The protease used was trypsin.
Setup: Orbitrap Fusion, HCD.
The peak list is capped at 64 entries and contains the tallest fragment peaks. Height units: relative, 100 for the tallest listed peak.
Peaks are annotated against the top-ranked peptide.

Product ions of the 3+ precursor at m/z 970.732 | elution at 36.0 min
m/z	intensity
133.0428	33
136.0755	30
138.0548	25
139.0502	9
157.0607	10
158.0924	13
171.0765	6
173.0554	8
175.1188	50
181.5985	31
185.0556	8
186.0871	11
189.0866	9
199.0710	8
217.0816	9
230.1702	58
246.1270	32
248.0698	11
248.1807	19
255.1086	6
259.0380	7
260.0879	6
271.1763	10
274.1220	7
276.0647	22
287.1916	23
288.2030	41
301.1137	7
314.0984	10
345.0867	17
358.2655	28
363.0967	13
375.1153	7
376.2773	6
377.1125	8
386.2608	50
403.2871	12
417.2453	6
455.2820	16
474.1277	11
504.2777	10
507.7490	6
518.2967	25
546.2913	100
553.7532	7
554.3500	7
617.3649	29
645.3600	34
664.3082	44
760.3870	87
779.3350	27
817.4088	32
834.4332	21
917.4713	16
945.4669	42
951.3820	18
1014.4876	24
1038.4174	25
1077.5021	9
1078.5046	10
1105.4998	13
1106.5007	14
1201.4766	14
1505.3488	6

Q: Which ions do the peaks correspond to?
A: y1 = 175.1188, y2 = 288.2030, y3 = 417.2453, y4 = 504.2777, y5 = 664.3082, y6 = 779.3350, y8 = 951.3820, y9 = 1038.4174, y10 = 1201.4766, b1 = 287.1916, b2 = 386.2608, b3 = 546.2913, b4 = 645.3600, b5 = 760.3870, b6 = 817.4088, b7 = 945.4669, b8 = 1105.4998, y1-NH3 = 158.0924, y2-NH3 = 271.1763, a2 = 358.2655, a3 = 518.2967, a4 = 617.3649, a7 = 917.4713, a8 = 1077.5021, DG internal = 173.0554, GQ internal = 186.0871, SE-CO internal = 189.0866, SE-H2O internal = 199.0710, SE internal = 217.0816, C[+57.0215]I-CO internal = 246.1270, C[+57.0215]S internal = 248.0698, SGD internal = 260.0879, C[+57.0215]I internal = 274.1220, C[+57.0215]D internal = 276.0647, DGQ internal = 301.1137, C[+57.0215]DS-H2O internal = 345.0867, C[+57.0215]DS internal = 363.0967, SGDD internal = 375.1153, C[+57.0215]SE internal = 377.1125, imm(C(cam)) = 133.0428, imm(Y) = 136.0755, intact tag = 230.1702, a8 13C = 1078.5046, b8 13C = 1106.5007

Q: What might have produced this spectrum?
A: [+229.1629]-GVC[+57.0215]VDGQC[+57.0215]IC[+57.0215]DSEYSGDDC[+57.0215]SELR, 99%

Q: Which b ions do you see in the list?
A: b1, b2, b3, b4, b5, b6, b7 and b8.

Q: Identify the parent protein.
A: Tenascin-R (Tnr, Q05546), residues 212 to 234.